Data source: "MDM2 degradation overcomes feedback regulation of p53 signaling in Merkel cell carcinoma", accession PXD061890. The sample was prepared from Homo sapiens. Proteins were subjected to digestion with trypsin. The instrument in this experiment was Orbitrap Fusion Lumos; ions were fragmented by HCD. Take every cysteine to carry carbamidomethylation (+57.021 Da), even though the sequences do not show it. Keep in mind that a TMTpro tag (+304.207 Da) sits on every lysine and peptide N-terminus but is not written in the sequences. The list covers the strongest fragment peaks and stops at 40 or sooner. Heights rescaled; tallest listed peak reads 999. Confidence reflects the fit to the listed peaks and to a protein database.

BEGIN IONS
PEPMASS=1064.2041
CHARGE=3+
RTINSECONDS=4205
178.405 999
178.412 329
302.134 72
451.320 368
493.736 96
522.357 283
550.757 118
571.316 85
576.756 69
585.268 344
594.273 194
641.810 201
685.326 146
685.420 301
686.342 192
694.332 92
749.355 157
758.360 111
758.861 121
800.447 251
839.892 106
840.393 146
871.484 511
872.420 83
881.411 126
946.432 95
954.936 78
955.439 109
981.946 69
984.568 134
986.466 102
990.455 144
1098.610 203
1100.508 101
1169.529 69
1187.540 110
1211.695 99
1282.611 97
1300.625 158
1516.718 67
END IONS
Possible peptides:
1. EHDWNNSISQYTEALNIADYAK (almost certain)
Chemical formula: C129[13C]14H214N32[15N]4O46
Calculated mass: 3189.5864 Da
Matched intensity: 79%
Cleavages seen: 19 of 21
From protein: Zinc finger CCCH domain-containing protein 7A (ZC3H7A, Q8IWR0)
Protein positions: 56-77
Organism: Homo sapiens
Neutral mass: 3189.590 Da
Stretches of unproven order: E1-H2, T12-E13
Assignments:
451.320	y1
522.357	y2
685.420	y3
800.447	y4
871.484	y5
984.568	y6
1098.610	y7
1211.695	y8
571.316	b2
686.342	b3
872.420	b4
986.466	b5
493.736	b5(2+)
1100.508	b6
550.757	b6(2+)
1187.540	b7
594.273	b7(2+)
1300.625	b8
694.332	b9(2+)
758.360	b10(2+)
839.892	b11(2+)
954.936	b13(2+)
990.455	b14(2+)
1169.529	b7-18
585.268	b7-18(2+)
1282.611	b8-18
641.810	b8-18(2+)
685.326	b9-18(2+)
749.355	b10-18(2+)
881.411	b12-18(2+)
946.432	b13-17(2+)
981.946	b14-17(2+)
302.134	int(TEA)
758.861	b10(2+) isotope
840.393	b11(2+) isotope
955.439	b13(2+) isotope